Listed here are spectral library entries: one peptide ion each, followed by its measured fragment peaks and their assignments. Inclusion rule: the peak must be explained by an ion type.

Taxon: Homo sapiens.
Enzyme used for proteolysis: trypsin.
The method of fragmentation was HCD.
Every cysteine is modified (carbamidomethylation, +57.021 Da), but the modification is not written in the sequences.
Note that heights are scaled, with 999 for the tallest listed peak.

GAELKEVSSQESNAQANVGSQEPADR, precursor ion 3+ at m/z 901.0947
• 859.391 (999) <y8>
• 458.236 (829) <y4>
• 587.279 (250) <y5>
• 1072.502 (250) <y10>
• 727.399 (216) <b7>
• 1143.540 (207) <y11>
• 802.370 (180) <y7>
• 958.459 (165) <y9>
• 921.947 (146) <b18++>
• 175.119 (124) <y1>
• 715.338 (106) <y6>
• 814.438 (72) <b8>
• 258.109 (67) <b3>
• 1271.596 (65) <y12>
• 1158.563 (60) <b11>
• 628.332 (54) <b6>
• 841.378 (52) <y8-H2O>
• 913.439 (52) <b18-NH3++>
• 371.192 (50) <b4>
• 1029.519 (48) <b10>
• 895.423 (44) <p-NH3+++>
• 290.146 (44) <y2>
• 1122.523 (38) <b22++>
• 806.881 (34) <b16-NH3++>
• 1114.512 (33) <b22-NH3++ isotope>
• 1430.673 (32) <b14>
• 1126.514 (32) <y11-NH3>
• 872.409 (31) <b17++>
• 1055.480 (29) <y10-NH3>
• 1254.576 (28) <y12-NH3>
• 698.312 (28) <y6-NH3>
• 709.389 (27) <b7-H2O>
• 1359.643 (27) <b13>
• 200.103 (26) <int(AQ)>
• 499.287 (26) <b5>
• 1245.598 (26) <b12>
• 569.271 (25) <y5-H2O>
• 779.872 (25) <b15++>
• 129.066 (24) <b2>
• 1342.633 (24) <y13>
• 432.174 (24) <int(SSQE)>
• 772.356 (22) <y15++>
• 186.088 (22) <int(NA)>
• 1114.009 (22) <b22-NH3++>
• 863.901 (20) <b17-NH3++>
• 806.383 (20) <b16-H2O++>
• 671.820 (19) <y13++>
• 273.119 (19) <y2-NH3>
• 636.301 (18) <y12++>
• 314.145 (18) <int(NAQ)>
• 361.183 (18) <y3>
• 771.356 (18) <b15-NH3++>
Est. probability: 99%

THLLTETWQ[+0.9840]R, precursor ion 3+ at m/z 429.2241
• 490.242 (999) <y3>
• 352.198 (830) <b3>
• 591.289 (819) <y4>
• 239.114 (788) <b2>
• 304.162 (617) <y2>
• 175.119 (466) <y1>
• 159.092 (338) <imm(W)>
• 548.322 (328) <b5-H2O>
• 465.282 (291) <b4>
• 702.321 (249) <y5-H2O>
• 803.371 (167) <y6-H2O>
• 237.111 (148) <y3-NH3++>
• 566.330 (112) <b5>
• 110.072 (111) <imm(H)>
• 251.150 (109) <int(HL)>
• 720.326 (103) <y5>
• 677.367 (102) <b6-H2O>
• 695.368 (98) <b6>
• 286.150 (93) <y2-H2O>
• 260.140 (92) <int(TW-CO)>
• 573.281 (77) <y4-H2O>
• 245.624 (73) <y3++>
• 423.218 (70) <p-H2O+++>
• 334.188 (65) <b3-H2O>
• 473.214 (61) <y3-NH3>
• 288.134 (60) <int(TW)>
• 778.417 (56) <b7-H2O>
• 447.272 (56) <b4-H2O>
• 287.135 (56) <y2-NH3>
• 221.104 (54) <b2-H2O>
• 296.147 (54) <y4++>
• 211.119 (31) <a2>
• 213.087 (29) <int(TE-H2O)>
• 231.099 (26) <int(TE)>
Est. probability: 99%

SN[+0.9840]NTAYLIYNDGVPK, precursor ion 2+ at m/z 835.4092
• 244.166 (999) <y2>
• 792.388 (501) <y7>
• 905.474 (481) <y8>
• 1181.622 (479) <y10>
• 1018.557 (424) <y9>
• 471.184 (285) <b5-H2O>
• 400.146 (280) <b4-H2O>
• 400.256 (185) <y4>
• 1252.658 (171) <y11>
• 418.157 (170) <b4>
• 216.098 (169) <int(NT)>
• 489.194 (166) <b5>
• 748.312 (148) <b7-NH3>
• 226.155 (146) <y2-H2O>
• 629.327 (145) <y6>
• 472.171 (138) <b5-NH3>
• 136.076 (124) <imm(Y)>
• 635.233 (120) <b6-NH3>
• 129.103 (111) <y1-H2O>
• 317.109 (99) <b3>
• 652.256 (98) <b6>
• 198.088 (96) <int(NT-H2O)>
• 386.168 (88) <int(NDGV)>
• 147.113 (87) <y1>
• 313.114 (84) <int(N[+0.9840]NT-H2O)>
• 203.066 (82) <b2>
• 765.346 (78) <b7>
• 230.077 (73) <int(N[+0.9840]N)>
• 515.281 (72) <y5>
• 277.155 (68) <int(YL)>
• 861.398 (57) <b8-NH3>
• 393.141 (54) <int(YND)>
• 235.108 (50) <int(AY)>
• 287.098 (50) <int(NDG)>
• 188.103 (49) <int(NT-CO)>
• 272.124 (42) <int(DGV)>
• 331.125 (42) <int(N[+0.9840]NT)>
Est. probability: 95%